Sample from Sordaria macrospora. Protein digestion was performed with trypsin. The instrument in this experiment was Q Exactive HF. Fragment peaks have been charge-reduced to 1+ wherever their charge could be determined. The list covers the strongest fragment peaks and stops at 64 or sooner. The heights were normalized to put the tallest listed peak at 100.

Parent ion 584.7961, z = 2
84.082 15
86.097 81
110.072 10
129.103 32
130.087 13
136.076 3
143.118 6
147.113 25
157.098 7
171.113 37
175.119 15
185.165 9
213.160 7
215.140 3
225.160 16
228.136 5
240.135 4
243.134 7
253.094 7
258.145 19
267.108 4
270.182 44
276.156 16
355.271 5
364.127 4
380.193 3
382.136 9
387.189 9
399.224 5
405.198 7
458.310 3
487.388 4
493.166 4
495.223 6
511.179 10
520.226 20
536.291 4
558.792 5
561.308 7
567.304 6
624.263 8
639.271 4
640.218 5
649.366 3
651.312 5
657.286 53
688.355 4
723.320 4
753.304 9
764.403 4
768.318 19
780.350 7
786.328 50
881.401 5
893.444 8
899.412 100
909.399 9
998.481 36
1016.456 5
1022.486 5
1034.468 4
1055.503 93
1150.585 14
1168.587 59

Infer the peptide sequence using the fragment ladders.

The neutral mass calculated from the precursor m/z 584.7961 and charge 2+ is 1167.578 Da.

For the y series, read from the C-terminus and start from water plus a proton (19.018):
y1 147.113: +128.095 = K
y2 276.156: +129.043 = E
y3 405.198: +129.042 = E
y4 520.226: +115.028 = D
y5 657.286: +137.060 = H
y6 786.328: +129.042 = E
y7 899.412: +113.084 = L/I
y8 998.481: +99.069 = V
y9 1055.503: +57.022 = G
Interval from the last y ion to the full peptide (MH+): 113.08 = L/I

b series, read from the N-terminus, starting from a proton (1.007):
b2 171.113: +170.106 = possibly A + V, or G + L/I (order not shown)
b3 270.182: +99.069 = V
b 649.366: +379.184 = a gap of unknown composition
b 764.403: +115.037 = D
b 893.444: +129.041 = E
b 1022.486: +129.042 = E
Subtract the last b ion from the whole peptide (MH+, less water): 128.09 = K

With a calculated mass of 1167.577 Da, IGVLEHDEEK is the matched peptide. The steps do not tell L from I, so the letters chosen there are not shown by the ladders.

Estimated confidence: 0.99
Ions assigned:
imm(K-NH3)	84.082
imm(L/I)	86.097
imm(H)	110.072
y1-H2O	129.103
y1-NH3	130.087
a2	143.118
y1	147.113
internal-GV	157.098
b2	171.113
internal-VL-CO	185.165
internal-VL	213.160
internal-LE-CO	215.140
internal-LE	243.134
internal-HD	253.094
y2-H2O	258.145
internal-EH	267.108
b3	270.182
y2	276.156
internal-EHD-H2O	364.127
internal-LEH	380.193
internal-EHD	382.136
y3-H2O	387.189
internal-GVLE	399.224
y3	405.198
internal-LEHD	495.223
internal-EHDE	511.179
y4	520.226
y5-H2O	639.271
b6	649.366
y5	657.286
b7	764.403
y6-H2O	768.318
y6	786.328
y7-H2O	881.401
b8	893.444
y7	899.412
y8	998.481
b9	1022.486
y9	1055.503
precursor	1168.587